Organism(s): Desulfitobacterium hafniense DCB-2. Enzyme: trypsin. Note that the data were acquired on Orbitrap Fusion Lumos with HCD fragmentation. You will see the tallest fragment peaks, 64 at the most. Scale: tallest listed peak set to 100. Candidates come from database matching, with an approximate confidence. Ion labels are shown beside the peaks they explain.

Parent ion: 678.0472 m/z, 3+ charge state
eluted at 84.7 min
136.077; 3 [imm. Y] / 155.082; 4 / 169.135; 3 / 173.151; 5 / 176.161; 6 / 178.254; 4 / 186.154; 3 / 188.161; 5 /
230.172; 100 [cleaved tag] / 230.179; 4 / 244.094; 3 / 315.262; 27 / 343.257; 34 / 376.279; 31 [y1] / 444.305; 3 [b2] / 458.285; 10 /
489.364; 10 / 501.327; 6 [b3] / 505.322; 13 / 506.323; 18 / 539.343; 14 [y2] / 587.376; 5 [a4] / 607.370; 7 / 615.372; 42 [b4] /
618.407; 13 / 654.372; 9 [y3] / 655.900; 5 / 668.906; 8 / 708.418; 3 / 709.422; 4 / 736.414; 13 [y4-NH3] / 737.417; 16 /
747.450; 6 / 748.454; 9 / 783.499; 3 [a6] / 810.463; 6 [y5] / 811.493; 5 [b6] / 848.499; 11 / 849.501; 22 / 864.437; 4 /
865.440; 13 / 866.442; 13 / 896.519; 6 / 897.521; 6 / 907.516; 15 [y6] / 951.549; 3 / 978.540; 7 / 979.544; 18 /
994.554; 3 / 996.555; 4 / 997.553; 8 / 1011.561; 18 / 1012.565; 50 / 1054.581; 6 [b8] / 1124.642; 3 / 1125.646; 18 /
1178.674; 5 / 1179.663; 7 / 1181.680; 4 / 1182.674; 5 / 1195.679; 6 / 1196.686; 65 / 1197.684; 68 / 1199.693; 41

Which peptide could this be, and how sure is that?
{"[+229.1629]-TIGNPVQDAPGVDYK[+229.1629]": "98%"}